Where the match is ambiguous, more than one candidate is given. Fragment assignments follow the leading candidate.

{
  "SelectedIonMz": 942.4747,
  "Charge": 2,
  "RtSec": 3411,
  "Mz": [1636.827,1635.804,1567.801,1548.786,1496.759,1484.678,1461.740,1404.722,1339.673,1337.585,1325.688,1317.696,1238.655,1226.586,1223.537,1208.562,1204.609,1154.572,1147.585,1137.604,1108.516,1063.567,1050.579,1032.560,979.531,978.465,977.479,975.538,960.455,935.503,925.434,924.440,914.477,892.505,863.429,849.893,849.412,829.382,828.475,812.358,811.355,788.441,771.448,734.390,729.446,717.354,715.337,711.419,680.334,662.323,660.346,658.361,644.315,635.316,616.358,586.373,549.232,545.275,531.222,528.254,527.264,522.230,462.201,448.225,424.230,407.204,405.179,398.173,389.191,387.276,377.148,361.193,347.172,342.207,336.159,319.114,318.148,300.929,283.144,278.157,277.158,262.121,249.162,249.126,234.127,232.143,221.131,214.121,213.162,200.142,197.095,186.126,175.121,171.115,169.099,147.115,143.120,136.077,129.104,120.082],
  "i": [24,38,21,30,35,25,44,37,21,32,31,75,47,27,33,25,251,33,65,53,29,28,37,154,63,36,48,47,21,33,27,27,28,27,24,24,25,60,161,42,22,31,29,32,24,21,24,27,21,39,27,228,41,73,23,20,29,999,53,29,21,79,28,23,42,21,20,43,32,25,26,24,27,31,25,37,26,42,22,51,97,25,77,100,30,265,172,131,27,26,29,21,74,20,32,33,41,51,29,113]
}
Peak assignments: 120.08: Imm-F | 143.12: int LG-CO | 171.12: int LG | 175.12: y1 | 221.13: a2 | 232.14: y2 | 249.13: b2 | 262.12: int GFG | 318.15: b3-H2O | 336.16: b3 | 347.17: y3 | 377.15: int GDGF | 405.18: b4-H2O | 448.23: y4 | 462.20: b5-H2O | 527.26: y5-H2O | 528.25: y5-NH3 | 545.28: y5 | 549.23: b6-H2O | 658.36: y6 | 662.32: b7-H2O | 680.33: b7 | 771.45: y7 | 828.48: y8 | 975.54: y9 | 1032.56: y10 | 1147.59: y11 | 1204.61: y12 | 1208.56: b13-H2O | 1226.59: b13 | 1317.70: y13 | 1339.67: b14 | 1404.72: y14 | 1461.74: y15 | 1548.79: y16 | 1635.80: y17
Candidate: TFSSGSLGDGFGIIPTDGR
Assignment confidence: 0.99
Mods: none | Precursor mass error: +15.2 ppm | Share of listed intensity explained: 59% | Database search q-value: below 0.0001 | Protein's organism: Leuconostoc gelidum | Order not shown by the fragments: T1-F2

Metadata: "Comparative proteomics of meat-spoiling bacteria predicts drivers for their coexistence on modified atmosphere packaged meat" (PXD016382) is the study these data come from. Experimental condition: material: bacterial cells; medium: meat simulation medium; time: exponential growth phase. Cleaved with trypsin. The fragmentation method was HCD, and the measurements were made on Q Exactive HF-X.